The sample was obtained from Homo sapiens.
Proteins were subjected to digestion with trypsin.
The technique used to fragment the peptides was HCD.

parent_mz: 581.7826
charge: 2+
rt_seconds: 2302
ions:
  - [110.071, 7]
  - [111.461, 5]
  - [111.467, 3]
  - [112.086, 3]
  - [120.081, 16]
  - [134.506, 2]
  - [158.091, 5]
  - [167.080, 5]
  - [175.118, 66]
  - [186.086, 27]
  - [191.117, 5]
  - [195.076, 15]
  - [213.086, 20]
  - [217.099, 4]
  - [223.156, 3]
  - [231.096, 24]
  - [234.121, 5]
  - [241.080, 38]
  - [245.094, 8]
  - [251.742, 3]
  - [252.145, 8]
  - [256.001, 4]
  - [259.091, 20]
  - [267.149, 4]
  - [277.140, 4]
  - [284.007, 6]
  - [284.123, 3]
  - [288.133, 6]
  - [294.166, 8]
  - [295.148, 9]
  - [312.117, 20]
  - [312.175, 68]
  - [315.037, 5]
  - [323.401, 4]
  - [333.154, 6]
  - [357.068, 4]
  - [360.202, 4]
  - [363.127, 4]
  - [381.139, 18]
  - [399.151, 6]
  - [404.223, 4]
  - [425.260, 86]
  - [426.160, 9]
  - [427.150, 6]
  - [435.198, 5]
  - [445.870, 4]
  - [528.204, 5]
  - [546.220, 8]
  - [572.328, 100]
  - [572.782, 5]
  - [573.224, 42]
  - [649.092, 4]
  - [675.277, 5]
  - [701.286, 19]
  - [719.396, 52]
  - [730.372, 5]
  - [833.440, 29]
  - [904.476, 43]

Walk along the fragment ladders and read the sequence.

The precursor is at m/z 581.7826, its charge is 2+, and its neutral mass is 1161.551 Da.

The y series is read from the C-terminus and starts from water plus a proton (19.018):
y1 175.118: +156.100 = R
y2 312.175: +137.057 = H
y3 425.260: +113.085 = L/I
y4 572.328: +147.068 = F
y5 719.396: +147.068 = F
y6 833.440: +114.044 = N
y7 904.476: +71.036 = A
What is left from the last y ion to MH+: 258.08 = possibly E + E

The steps fix [258.08 Da]ANFFLHR, where a mass stands for residues that they leave open. L is written for L/I.

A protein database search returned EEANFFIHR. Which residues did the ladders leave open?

258.08 = EE (calculated 258.085)
The peptide's calculated mass is 1161.557 Da.

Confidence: 0.99
Assignments: Imm-H = 110.071 | Imm-R-NH3 = 112.086 | Imm-F = 120.081 | y1-NH3 = 158.091 | y1 = 175.118 | internal AN = 186.086 | a2 = 231.096 | b2-H2O = 241.080 | b2 = 259.091 | y2-H2O = 294.166 | y2-NH3 = 295.148 | b3-H2O = 312.117 | y2 = 312.175 | internal ANF = 333.154 | y5 2+ = 360.202 | y3 = 425.260 | b4-H2O = 426.160 | y4 = 572.328 | precursor-H2O 2+ = 572.782 | b5-H2O = 573.224 | y5 = 719.396 | y6 = 833.440 | y7 = 904.476